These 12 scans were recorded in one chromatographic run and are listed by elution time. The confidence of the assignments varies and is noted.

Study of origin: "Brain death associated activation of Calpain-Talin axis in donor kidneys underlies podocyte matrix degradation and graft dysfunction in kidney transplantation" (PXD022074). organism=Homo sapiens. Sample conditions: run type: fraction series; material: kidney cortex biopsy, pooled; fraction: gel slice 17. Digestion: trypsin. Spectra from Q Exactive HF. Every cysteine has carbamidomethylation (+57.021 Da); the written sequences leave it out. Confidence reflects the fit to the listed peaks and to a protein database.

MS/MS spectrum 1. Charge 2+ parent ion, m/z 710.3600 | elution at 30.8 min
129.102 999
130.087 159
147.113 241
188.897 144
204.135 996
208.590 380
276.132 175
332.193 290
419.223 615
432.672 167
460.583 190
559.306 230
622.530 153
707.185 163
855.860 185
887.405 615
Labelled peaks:
147.113,y1
204.135,y2
332.193,y4
419.223,y5
559.306,y11++
887.405,b8
129.102,y1-H2O
130.087,y1-NH3
Candidate: DADCRAVVISGAGK picked at isotope +1 [0.90]
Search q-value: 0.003

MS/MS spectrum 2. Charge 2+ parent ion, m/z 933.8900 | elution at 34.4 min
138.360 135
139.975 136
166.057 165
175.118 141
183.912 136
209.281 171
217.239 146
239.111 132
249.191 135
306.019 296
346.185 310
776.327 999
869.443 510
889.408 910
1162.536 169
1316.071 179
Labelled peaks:
175.118,y1
346.185,y3
776.327,y7
889.408,y8
1162.536,y10
Candidate: GDTPSSCCIINNSN(deam)GNR [0.80] or something else [0.20]

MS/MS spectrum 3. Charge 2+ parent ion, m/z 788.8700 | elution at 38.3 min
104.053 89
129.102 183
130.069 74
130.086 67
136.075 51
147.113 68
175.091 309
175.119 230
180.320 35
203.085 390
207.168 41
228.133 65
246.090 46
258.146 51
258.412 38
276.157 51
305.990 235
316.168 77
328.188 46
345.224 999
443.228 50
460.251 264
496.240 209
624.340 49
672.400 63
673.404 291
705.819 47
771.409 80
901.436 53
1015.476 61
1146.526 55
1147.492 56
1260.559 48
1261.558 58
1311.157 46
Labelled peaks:
147.113,y1
276.157,y2
496.240,y4
624.340,y5
901.436,y7
1015.476,y8
1146.526,y9
1260.559,y10
203.085,b2
316.168,b3
129.102,y1-H2O
130.086,y1-NH3
258.146,y2-H2O
175.091,a2
104.053,immonium M
136.075,immonium Y
1261.558,y10 iso1
Candidate: MALNMNNYKGYEK picked at isotope +1 [0.95]
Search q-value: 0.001

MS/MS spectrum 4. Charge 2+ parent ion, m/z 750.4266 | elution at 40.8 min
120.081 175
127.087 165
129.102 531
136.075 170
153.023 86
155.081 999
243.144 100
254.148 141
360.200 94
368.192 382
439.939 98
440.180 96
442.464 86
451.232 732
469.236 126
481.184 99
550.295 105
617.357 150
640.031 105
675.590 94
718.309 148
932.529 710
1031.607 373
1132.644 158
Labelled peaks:
617.357,y5
932.529,y8
1031.607,y9
1132.644,y10
155.081,b2
254.148,b3
368.192,b4
469.236,b5
129.102,y1-H2O
451.232,b5-H2O
550.295,b6-H2O
127.087,a2
243.144,internal NK
Candidate: (+26)-AGVNTVTTLVENKK [0.40] or something else [0.60]

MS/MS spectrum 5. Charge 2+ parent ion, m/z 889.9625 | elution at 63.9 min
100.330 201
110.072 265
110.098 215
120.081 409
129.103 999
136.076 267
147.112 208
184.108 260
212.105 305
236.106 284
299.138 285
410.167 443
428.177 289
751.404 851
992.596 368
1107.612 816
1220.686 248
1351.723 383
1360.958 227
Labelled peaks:
751.404,y6
992.596,y8
1107.612,y9
1220.686,y10
1351.723,y11
212.105,b2
299.138,b3
428.177,b4
410.167,b4-H2O
184.108,a2
120.081,immonium F
Candidate: (+26)-NASEMIDKLTLTFNR [0.85] or something else [0.15]
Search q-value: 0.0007

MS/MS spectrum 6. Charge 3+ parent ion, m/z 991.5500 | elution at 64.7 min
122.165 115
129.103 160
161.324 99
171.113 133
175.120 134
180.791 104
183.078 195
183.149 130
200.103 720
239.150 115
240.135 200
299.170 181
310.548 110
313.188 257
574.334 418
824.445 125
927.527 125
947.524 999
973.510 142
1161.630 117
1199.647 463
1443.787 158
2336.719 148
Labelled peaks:
1443.787,y15
927.527,y19++
1199.647,y24++
171.113,b2
299.170,b3
574.334,b5
129.103,y1-H2O
973.510,y11-H2O
200.103,internal AAG
313.188,internal AAVA
Candidate: GIQKFPGINYPVLTPNLKGFEAAVAAGAK picked at isotope +1 [0.60] or something else [0.40]

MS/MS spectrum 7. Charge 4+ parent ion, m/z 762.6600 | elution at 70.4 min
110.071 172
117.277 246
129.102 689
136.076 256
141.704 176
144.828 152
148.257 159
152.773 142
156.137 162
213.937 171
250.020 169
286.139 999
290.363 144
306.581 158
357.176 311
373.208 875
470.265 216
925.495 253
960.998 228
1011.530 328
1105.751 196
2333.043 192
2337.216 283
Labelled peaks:
373.208,y3
1011.530,y19++
286.139,b3
357.176,b4
470.265,b5
925.495,b10
129.102,y1-H2O
136.076,immonium Y
Candidate: DGLALGPGPFVTALEYATDTKATVVGKPEK picked at isotope +2 [0.60] or something else [0.40]

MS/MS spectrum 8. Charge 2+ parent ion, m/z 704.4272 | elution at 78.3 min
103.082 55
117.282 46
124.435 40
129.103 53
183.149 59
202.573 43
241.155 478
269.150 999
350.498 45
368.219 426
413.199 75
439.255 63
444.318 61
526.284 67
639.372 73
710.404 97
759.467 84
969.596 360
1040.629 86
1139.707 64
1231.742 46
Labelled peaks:
444.318,y4
759.467,y7
969.596,y9
1040.629,y10
1139.707,y11
269.150,b2
368.219,b3
439.255,b4
129.103,y1-H2O
241.155,a2
526.284,internal PISDI
639.372,internal PISDII
Candidate: (+26)-LEVAPISDIIAIK [0.40] or something else [0.60]

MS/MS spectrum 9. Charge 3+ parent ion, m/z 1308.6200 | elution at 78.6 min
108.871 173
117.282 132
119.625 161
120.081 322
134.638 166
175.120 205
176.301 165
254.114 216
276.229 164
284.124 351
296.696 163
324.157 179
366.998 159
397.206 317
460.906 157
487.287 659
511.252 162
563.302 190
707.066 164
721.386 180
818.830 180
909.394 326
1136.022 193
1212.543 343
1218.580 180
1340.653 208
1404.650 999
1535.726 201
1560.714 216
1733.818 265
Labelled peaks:
175.120,y1
563.302,y4
909.394,y7
1212.543,y10
1340.653,y11
1560.714,y13
1404.650,y23++
1535.726,y25++
1733.818,y29++
284.124,b3
1136.022,y19-NH3++
397.206,internal PGEL
120.081,immonium F
Candidate: GEPSSPGELN(deam)FPYLFQLLEDEGYKGFVGCEYQPR [0.70] or GEPSSPGELNFPYLFQLLEDEGYKGFVGCEYQPR picked at isotope +1 [0.15] or something else [0.15]
The extra dalton could be deamidation or an isotope peak.

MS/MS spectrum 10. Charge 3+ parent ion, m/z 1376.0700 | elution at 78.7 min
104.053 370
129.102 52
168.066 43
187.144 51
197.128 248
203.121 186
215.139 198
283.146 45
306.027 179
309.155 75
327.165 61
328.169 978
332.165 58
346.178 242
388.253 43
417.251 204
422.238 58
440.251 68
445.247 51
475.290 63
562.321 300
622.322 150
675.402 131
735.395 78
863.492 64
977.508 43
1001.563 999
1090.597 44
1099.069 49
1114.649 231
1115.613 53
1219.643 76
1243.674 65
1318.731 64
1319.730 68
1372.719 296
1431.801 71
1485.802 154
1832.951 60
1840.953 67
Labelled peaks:
388.253,y3
475.290,y4
562.321,y5
675.402,y6
1001.563,y9
1114.649,y10
1243.674,y11
1372.719,y12
1485.802,y13
1840.953,y32++
215.139,b2
346.178,b3
445.247,b4
129.102,y1-H2O
197.128,b2-H2O
328.169,b3-H2O
735.395,b7-H2O
187.144,a2
417.251,a4
309.155,internal PPN
327.165,internal PTQ
332.165,internal TMV
422.238,internal PPNI
440.251,internal LPTQ
622.322,internal PPNIAE
104.053,immonium M
Candidate: LTMVPPNIAELKNLEVLNFFNNQIEELPTQISSLQK picked at isotope +1 [0.60] or LTMVPPNIAELKNLEVLN(deam)FFNNQIEELPTQISSLQK [0.05] or LTMVPPNIAELKN(deam)LEVLNFFNNQIEELPTQISSLQK [0.05] or LTMVPPN(deam)IAELKNLEVLNFFNNQIEELPTQISSLQK [0.05] or something else [0.25]
The extra dalton could be deamidation or an isotope peak.

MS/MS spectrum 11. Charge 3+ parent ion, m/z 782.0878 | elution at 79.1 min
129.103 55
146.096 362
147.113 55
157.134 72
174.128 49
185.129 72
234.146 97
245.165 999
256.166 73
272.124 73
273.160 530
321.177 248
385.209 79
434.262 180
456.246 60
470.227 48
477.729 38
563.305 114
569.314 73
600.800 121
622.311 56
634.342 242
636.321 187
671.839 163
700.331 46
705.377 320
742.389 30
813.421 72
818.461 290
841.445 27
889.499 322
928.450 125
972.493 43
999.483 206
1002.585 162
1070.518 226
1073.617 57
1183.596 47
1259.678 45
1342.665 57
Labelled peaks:
147.113,y1
234.146,y2
321.177,y3
434.262,y4
563.305,y5
634.342,y6
705.377,y7
818.461,y8
889.499,y9
1002.585,y10
1073.617,y11
1259.678,y13
273.160,b2
841.445,b7
972.493,b8
600.800,b10++
636.321,b11++
1342.665,b12
671.839,b12++
129.103,y1-H2O
245.165,a2
157.134,internal AL-CO
185.129,internal AL
256.166,internal AAL
272.124,internal AAE
385.209,internal LAAE
470.227,internal PDKE
700.331,internal PDKEVM
Candidate: (+26)-VFPDKEVMLDAALALAAEISSK [0.80] or something else [0.20]

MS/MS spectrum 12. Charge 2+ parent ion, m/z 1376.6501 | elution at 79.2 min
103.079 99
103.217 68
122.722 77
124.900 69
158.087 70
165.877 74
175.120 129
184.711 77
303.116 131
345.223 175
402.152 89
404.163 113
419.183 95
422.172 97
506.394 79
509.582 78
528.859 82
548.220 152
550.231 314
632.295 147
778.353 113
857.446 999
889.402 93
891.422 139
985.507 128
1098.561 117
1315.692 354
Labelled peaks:
175.120,y1
345.223,y3
632.295,y6
857.446,y8
985.507,y9
422.172,b3
550.231,b5
778.353,b7
891.422,b8
303.116,b2-H2O
404.163,b3-H2O
Candidate: (ac)-MFTAGIDLMDMASDILQPKGDDVAR [0.40] or something else [0.60]